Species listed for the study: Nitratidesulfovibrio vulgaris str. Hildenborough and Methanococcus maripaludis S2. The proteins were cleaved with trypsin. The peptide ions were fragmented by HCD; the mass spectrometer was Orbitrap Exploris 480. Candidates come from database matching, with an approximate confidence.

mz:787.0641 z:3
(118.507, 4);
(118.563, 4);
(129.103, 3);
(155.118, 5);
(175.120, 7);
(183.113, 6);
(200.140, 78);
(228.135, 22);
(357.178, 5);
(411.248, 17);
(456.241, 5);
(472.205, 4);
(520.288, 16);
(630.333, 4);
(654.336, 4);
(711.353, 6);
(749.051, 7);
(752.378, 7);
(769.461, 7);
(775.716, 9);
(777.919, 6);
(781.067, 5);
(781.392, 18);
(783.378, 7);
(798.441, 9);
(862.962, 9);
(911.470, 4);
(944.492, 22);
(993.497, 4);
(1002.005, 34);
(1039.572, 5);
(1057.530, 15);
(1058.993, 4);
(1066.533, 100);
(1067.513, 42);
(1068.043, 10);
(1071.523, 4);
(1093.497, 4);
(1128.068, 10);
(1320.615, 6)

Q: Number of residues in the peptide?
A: 19 amino acid residues.

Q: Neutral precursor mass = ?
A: Applying (m/z − 1.00728) × 3 yields 2358.170 Da.

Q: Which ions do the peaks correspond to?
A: 175.120 (y1), 200.140 (a2), 228.135 (b2), 357.178 (b3), 411.248 (y3), 456.241 (y7²⁺), 472.205 (b4), 520.288 (y8²⁺), 654.336 (y5), 711.353 (y17³⁺), 749.051 (y18³⁺), 781.067 (precursor-H2O³⁺), 781.392 (precursor-NH3³⁺), 783.378 (y6), 798.441 (y13²⁺), 862.962 (y14²⁺), 911.470 (y7), 944.492 (y15²⁺), 993.497 (y16-NH3²⁺), 1002.005 (y16²⁺), 1039.572 (y8), 1057.530 (y17-H2O²⁺), 1066.533 (y17²⁺), 1320.615 (b11)

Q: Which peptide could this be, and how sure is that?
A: NIEDYETARIDKKEQDHVR
Confidence: high